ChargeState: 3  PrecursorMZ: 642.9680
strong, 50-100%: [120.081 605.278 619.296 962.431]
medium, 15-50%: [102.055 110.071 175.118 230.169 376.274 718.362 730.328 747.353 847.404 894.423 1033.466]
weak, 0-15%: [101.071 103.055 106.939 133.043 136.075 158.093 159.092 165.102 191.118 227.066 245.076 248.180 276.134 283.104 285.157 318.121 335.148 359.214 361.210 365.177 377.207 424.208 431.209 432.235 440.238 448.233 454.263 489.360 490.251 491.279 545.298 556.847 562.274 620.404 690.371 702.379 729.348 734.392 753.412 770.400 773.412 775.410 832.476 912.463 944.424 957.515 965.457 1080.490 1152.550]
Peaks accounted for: 175.118 y1+ +R, 335.148 y2+ +C[+57.0215], 448.233 y3+ +L, 562.274 y4+ +N, 619.296 y5+ +G, 747.353 y6+ +Q, 894.423 y7+ +F, 965.457 y8+ +A, 1080.490 y9+ +D, 361.210 b1+ +[+229.1629]-M, 490.251 b2+ +E, 605.278 b3+ +D, 718.362 b4+ +I, 847.404 b5+ +E, 962.431 b6+ +D, 1033.466 b7+ +A, 158.093 y1-NH3+, 318.121 y2-NH3+, 431.209 y3-NH3+, 730.328 y6-NH3+, 944.424 b6-H2O+, 690.371 a4+, 227.066 internal-ED-H2O, 245.076 internal-ED, 276.134 internal-FQ, 285.157 internal-GNL, 101.071 immonium Q, 102.055 immonium E, 120.081 immonium F, 133.043 immonium C(cam), 230.169 whole tag
Possible sequences:
#1 [+229.1629]-MEDIEDAFQGNLC[+57.0215]R | confident
Mods: a TMT 6/10/11-plex tag on the N-terminus and carbamidomethylation on C13
Calculated monoisotopic mass: 1925.8814 Da
Error: +0.4 ppm
Backbone bonds with an ion: 13 of 13
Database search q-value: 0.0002
Organism: Gallus gallus
Order not fixed by the main ion series: none

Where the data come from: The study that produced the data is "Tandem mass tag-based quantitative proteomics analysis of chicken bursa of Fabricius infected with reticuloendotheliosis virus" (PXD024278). Species sampled: Gallus gallus. Sample conditions: strain: specific-pathogen-free chicken; material: bursa of Fabricius; fraction: 5. Enzyme: trypsin. Instrument used: Q Exactive Plus. Fragmentation used: HCD.